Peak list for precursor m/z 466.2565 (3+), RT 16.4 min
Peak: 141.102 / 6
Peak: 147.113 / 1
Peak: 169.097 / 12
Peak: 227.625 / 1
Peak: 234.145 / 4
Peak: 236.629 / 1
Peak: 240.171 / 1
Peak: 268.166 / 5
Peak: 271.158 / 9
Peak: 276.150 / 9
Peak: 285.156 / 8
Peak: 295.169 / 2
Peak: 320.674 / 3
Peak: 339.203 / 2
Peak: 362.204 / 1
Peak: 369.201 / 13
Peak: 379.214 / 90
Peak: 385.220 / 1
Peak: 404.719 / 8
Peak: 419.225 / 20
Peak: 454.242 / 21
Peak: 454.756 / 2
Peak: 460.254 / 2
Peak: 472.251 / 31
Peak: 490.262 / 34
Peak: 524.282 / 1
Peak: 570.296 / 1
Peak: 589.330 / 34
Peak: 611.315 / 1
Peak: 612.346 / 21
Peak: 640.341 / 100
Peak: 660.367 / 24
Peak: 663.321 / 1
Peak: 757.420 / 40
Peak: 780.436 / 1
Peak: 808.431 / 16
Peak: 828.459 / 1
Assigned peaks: 141.102 -> int. PA-CO, 147.113 -> y_1, 169.097 -> int. PA, 227.625 -> b_4-H2O(2+), 234.145 -> y_2, 236.629 -> b_4(2+), 268.166 -> int. PAV, 276.150 -> b_5-H2O(2+), 285.156 -> b_5(2+), 295.169 -> y_6(2+), 320.674 -> b_6(2+), 339.203 -> int. APAV, 362.204 -> y_3, 369.201 -> b_7(2+), 379.214 -> y_8(2+), 385.220 -> b_3, 404.719 -> b_8(2+), 419.225 -> y_4, 454.242 -> b_4-H2O, 460.254 -> precursor-H2O(3+), 472.251 -> b_4, 490.262 -> y_5, 524.282 -> int. PAVAGQ, 589.330 -> y_6, 612.346 -> a_6, 640.341 -> b_6, 660.367 -> y_7, 757.420 -> y_8, 780.436 -> a_8, 808.431 -> b_8, 828.459 -> y_9
Peptide: REVSPAPAVAGQSK (prob. 0.99)
Theoretical neutral mass: 1395.7470 Da | Observed mass: 1395.748 Da | Residues the ladder does not order: R1-V3

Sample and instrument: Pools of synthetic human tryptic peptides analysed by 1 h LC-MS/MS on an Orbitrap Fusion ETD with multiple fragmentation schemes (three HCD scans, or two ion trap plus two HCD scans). Experimental condition: run type: standard. Fragmentation technique: HCD. These are synthetic peptides, not a digest.